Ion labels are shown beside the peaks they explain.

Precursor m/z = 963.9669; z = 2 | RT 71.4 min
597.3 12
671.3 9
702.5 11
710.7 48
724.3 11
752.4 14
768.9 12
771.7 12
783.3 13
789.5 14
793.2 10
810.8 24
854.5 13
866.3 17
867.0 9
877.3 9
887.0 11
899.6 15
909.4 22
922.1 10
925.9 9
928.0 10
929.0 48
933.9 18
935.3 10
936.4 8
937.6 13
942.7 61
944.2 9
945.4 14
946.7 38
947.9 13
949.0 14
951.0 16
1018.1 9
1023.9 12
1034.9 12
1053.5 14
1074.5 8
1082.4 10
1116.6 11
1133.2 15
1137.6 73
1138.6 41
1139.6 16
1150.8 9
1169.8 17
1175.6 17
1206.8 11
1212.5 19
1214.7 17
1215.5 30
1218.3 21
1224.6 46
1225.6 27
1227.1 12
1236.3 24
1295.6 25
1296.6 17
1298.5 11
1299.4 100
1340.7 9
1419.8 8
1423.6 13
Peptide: unassigned

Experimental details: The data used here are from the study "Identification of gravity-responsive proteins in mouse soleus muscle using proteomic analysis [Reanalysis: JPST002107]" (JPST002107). Derived from Mus musculus. Peptides were generated by digestion with trypsin. Precursors were fragmented using CID; instrument: LTQ Orbitrap Elite. The fragment scans are low resolution (about ±0.5 m/z).